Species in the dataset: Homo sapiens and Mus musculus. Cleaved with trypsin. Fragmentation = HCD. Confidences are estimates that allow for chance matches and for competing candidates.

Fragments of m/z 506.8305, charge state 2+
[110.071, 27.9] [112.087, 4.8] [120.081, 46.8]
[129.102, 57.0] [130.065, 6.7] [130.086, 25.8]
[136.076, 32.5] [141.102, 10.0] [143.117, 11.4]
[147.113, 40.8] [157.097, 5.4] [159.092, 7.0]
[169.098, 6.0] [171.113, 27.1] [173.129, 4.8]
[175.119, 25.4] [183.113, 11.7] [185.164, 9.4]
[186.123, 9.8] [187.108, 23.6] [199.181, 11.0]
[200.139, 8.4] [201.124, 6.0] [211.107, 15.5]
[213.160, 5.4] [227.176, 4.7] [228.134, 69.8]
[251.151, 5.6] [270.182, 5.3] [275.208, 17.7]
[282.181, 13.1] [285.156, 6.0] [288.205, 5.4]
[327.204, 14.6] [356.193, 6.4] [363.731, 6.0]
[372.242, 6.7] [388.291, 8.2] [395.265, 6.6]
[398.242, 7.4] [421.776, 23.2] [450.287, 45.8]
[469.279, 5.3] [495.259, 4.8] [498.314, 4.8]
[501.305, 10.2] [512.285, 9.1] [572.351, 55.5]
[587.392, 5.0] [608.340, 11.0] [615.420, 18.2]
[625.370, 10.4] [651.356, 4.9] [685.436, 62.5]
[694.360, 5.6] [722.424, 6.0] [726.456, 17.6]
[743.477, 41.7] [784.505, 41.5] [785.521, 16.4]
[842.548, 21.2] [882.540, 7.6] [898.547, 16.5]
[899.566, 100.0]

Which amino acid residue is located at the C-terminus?
Residue: lysine (K).

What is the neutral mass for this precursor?
Multiplying (m/z − 1.00728) by 2 gives a neutral mass of 1011.646 Da.

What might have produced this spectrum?
IGVQNLLKK 0.99

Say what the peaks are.
129.10 -> y1-H2O, 130.09 -> y1-NH3, 143.12 -> a2, 147.11 -> y1, 157.10 -> internal GV, 171.11 -> b2, 199.18 -> internal LL-CO, 200.14 -> internal VQ-CO, 227.18 -> internal LL, 228.13 -> internal VQ, 270.18 -> b3, 275.21 -> y2, 285.16 -> internal GVQ, 356.19 -> internal QNL, 363.73 -> y6-NH3++, 372.24 -> y6++, 388.29 -> y3, 398.24 -> b4, 421.78 -> y7++, 450.29 -> y8++, 469.28 -> internal QNLL, 495.26 -> b5-NH3, 498.31 -> prec-NH3++, 512.29 -> b5, 608.34 -> b6-NH3, 615.42 -> y5, 625.37 -> b6, 726.46 -> y6-NH3, 743.48 -> y6, 842.55 -> y7, 882.54 -> y8-NH3, 899.57 -> y8

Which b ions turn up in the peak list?
b2, b3, b4, b5 and b6.

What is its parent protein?
Spectrin alpha chain, non-erythrocytic 1 (SPTAN1, Q13813, Homo sapiens), residues 817 to 825; the same sequence is also encoded elsewhere (other genes: 1).